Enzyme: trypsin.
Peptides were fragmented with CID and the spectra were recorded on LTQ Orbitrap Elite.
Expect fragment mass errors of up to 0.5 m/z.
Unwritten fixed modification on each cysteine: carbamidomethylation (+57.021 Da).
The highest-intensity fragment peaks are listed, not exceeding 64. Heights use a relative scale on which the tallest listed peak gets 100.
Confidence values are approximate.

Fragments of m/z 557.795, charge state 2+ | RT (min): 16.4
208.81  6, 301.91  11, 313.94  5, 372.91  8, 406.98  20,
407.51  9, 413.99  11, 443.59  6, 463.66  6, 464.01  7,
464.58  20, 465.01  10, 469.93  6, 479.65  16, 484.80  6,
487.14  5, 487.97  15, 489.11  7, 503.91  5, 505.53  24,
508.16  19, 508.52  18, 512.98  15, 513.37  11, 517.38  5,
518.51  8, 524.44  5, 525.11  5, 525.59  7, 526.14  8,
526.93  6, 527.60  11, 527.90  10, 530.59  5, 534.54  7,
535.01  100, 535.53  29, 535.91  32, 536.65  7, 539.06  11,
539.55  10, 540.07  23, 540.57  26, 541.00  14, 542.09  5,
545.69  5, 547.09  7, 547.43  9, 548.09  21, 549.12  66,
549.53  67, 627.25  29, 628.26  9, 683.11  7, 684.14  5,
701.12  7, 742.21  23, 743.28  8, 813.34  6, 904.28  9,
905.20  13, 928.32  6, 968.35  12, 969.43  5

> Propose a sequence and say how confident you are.
VSDADGRPAVK 0.99

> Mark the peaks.
- b3+, 301.91
- b4+, 372.91
- y8++, 406.98
- y4+, 413.99
- y9++, 464.58
- b5-H2O+, 469.93
- b5+, 487.97
- y10++, 508.16
- precursor-NH3++, 549.53
- y6+, 627.25
- y6+ isotope, 628.26
- b7-H2O+, 683.11
- b7+, 701.12
- y7+, 742.21
- y7+ isotope, 743.28
- y8+, 813.34
- y9+, 928.32
- b10+, 968.35
- b10+ isotope, 969.43

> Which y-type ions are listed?
y4, y6, y7, y8, y9 and y10.

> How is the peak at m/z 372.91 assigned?
Ion: b4+. m/z: 372.91. Corresponds to the first 4 residues (VSDA), charge 1+.